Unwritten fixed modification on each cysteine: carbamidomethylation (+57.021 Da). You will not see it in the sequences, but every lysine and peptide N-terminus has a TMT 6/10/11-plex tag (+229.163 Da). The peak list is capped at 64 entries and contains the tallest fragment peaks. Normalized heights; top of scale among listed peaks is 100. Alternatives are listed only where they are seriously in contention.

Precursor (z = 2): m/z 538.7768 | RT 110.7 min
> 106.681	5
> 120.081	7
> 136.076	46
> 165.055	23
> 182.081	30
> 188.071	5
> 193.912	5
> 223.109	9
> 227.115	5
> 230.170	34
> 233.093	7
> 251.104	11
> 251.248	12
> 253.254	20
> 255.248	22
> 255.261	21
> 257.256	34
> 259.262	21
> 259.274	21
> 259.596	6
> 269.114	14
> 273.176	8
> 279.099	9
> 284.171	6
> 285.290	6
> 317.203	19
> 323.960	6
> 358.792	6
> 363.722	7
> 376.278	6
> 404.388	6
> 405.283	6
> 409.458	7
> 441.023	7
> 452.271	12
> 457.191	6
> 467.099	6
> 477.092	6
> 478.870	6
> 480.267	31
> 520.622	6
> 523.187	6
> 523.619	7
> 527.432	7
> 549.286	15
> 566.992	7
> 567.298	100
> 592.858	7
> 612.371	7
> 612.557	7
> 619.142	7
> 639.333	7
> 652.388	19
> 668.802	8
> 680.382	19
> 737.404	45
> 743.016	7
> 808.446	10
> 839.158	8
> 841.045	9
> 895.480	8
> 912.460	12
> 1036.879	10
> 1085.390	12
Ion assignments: 182.081 y1 | 269.114 y2 | 317.203 b1 | 480.267 b2 | 567.298 b3 | 680.382 b4 | 737.404 b5 | 808.446 b6 | 895.480 b7 | 251.104 y2-H2O | 549.286 b3-H2O | 452.271 a2 | 652.388 a4 | 136.076 Imm-Y | 230.170 whole tag
Best hit: SYSIGASY
Posterior probability: 99%
Other possibilities: none
Modifications: only the fixed ones
Theoretical neutral mass: 1075.5389 Da
Intensity explained: 47%
Cleavages seen: 7 of 7
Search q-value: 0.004
Specificity: one end was not made by the enzyme

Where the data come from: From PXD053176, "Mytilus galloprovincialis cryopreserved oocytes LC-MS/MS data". Source organism: Mytilus galloprovincialis. Recorded for this sample: material: oocytes; multiplexed conditions: seawater control, DMSO 1.5 M, ethylene glycol 1.5 M, each cryoprotectant with flash freezing or monitored slow freezing; fraction: 2. Proteolysis: trypsin. MS instrument: LTQ Orbitrap Elite.